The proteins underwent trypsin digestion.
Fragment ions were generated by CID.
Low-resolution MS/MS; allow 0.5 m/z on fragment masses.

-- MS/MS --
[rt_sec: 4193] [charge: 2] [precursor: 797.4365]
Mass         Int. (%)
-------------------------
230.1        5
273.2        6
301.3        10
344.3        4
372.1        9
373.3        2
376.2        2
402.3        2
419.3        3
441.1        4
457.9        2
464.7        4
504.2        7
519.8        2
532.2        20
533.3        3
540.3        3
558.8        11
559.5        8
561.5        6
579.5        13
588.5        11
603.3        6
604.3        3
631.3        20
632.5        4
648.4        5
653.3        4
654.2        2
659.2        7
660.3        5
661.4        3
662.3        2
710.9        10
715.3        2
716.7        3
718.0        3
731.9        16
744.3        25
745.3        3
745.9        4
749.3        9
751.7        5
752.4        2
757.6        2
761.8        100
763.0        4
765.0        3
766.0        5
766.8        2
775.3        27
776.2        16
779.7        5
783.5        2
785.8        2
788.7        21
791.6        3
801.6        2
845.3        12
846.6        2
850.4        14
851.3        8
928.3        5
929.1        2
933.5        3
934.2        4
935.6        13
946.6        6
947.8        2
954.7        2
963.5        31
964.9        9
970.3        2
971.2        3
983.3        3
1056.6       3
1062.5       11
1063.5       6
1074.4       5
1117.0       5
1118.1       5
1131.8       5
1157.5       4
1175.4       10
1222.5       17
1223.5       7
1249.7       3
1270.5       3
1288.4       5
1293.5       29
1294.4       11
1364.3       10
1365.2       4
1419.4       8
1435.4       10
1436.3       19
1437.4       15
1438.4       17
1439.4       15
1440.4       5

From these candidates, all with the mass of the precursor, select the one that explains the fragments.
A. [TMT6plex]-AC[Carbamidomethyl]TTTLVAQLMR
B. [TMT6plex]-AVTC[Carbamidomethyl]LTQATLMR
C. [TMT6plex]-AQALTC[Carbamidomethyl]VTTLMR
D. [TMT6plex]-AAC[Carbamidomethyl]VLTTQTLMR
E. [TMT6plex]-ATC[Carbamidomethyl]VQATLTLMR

Answer: D ([TMT6plex]-AAC[Carbamidomethyl]VLTTQTLMR). b and y ions matched to peaks: 6 for A, 10 for B, 9 for C, 20 for D and 11 for E.

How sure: confident, 99%
Matched peaks: 749.3 y6+ | 850.4 y7+ | 963.5 y8+ | 1062.5 y9+ | 1222.5 y10+ | 1293.5 y11+ | 301.3 b1+ | 372.1 b2+ | 532.2 b3+ | 631.3 b4+ | 744.3 b5+ | 845.3 b6+ | 1074.4 b8+ | 1175.4 b9+ | 1056.6 b8-H2O+ | 1157.5 b9-H2O+ | 273.2 a1+ | 504.2 a3+ | 603.3 a4+ | 373.3 b2+ M+1 | 533.3 b3+ M+1 | 632.5 b4+ M+1 | 745.3 b5+ M+1 | 851.3 y7+ M+1 | 1063.5 y9+ M+1 | 1223.5 y10+ M+1 | 1294.4 y11+ M+1